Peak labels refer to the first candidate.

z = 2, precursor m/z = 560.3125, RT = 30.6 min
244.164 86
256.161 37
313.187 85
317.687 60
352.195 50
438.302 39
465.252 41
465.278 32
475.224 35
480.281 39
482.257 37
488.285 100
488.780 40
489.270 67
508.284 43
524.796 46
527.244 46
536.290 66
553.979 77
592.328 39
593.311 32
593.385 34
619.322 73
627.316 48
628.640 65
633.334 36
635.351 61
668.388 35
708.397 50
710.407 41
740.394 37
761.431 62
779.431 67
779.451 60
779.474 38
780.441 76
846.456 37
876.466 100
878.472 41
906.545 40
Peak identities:
| m/z | ion |
|---|---|
| 244.164 | y2 |
| 593.385 | y5 |
| 708.397 | y6 |
| 779.451 | y7 |
| 488.285 | y9(2+) |
| 527.244 | b6 |
| 876.466 | b9 |
| 761.431 | y7-H2O |
| 508.284 | y10-NH3(2+) |
| 619.322 | internal PVADVH |
Matches:
- SGPVADVHIPK 0.99
Modifications: none; Formula: C50H82N14O15; Monoisotopic mass: 1118.6084 Da; Mass error: +1.8 ppm; Bond coverage: 5 of 10; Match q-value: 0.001; Observed mass: 1118.610 Da; Residues the ladder does not order: S1-G2, P3-V4, V7-I9, P10-K11

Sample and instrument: organism=Candidatus Lokiarchaeum ossiferum. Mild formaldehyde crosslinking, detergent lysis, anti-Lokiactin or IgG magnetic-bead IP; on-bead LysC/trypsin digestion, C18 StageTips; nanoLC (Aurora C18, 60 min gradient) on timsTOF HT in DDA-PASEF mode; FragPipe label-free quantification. Experimental condition: material: formaldehyde-crosslinked cell lysate; treatment: IgG beads (control); extract: immunoprecipitation, on-bead digest. Protease: trypsin. Spectrometer: timsTOF HT.